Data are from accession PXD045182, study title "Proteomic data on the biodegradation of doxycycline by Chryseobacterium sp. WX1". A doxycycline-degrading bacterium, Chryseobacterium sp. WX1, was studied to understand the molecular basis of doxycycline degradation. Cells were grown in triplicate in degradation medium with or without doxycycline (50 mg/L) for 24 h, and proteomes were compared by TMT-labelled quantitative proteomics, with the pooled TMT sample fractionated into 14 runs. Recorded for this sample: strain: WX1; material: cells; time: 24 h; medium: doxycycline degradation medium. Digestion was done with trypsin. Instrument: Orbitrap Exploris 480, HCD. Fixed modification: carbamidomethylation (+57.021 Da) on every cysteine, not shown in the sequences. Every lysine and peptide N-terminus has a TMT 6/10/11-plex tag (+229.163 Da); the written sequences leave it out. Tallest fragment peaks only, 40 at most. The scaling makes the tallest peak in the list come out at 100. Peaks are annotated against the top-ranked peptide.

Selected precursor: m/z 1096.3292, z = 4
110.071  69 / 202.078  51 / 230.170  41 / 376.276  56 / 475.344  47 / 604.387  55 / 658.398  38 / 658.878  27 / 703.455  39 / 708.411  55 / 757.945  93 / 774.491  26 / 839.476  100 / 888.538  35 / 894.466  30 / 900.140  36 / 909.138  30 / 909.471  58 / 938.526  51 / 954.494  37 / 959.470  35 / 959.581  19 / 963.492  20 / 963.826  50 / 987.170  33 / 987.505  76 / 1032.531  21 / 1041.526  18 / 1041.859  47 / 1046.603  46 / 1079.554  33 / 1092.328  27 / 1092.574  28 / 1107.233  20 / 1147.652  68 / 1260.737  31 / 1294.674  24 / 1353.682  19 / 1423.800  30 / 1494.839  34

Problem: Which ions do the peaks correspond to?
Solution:
y1 +K 376.276
y2 +V 475.344
y3 +E 604.387
y4 +V 703.455
y5 +A 774.491
y6 +N 888.538
y7 +A 959.581
y8 +S 1046.603
y9 +T 1147.652
y10 +L 1260.737
y11 +Y 1423.800
y12 +A 1494.839
b4 658.398
b8 2+ 658.878
b9 2+ +V 708.411
b10 2+ +V 757.945
b11 2+ +Y 839.476
b13 2+ +PT 938.526
b19 2+ 1294.674
b20 3+ +H 909.138
b21 3+ +Y 963.492
b22 3+ +A 987.170
b23 3+ +Y 1041.526
Imm-H 110.071
tag ion 230.170
b20 3+ isotope 909.471
b21 3+ isotope 963.826
b22 3+ isotope 987.505
b23 3+ isotope 1041.859

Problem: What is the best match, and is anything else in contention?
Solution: TIVDEGDKVVYPTPSWNNNHYAYLTSANAVEVK
Posterior probability: 99%

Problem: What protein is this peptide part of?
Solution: Aminotransferase class I/II-fold pyridoxal phosphate-dependent enzyme (EG352_04045, A0AAD0YQI3, Chryseobacterium indologenes), residues 112 to 144 (other genes whose proteins hold it: 2).

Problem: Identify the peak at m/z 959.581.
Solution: m/z 959.581 is assigned as y7, that is, the last 7 residues (ANAVEVK), charge 1+.

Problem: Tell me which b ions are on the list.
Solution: b4, b8, b9, b10, b11, b13, b19, b20, b21, b22 and b23.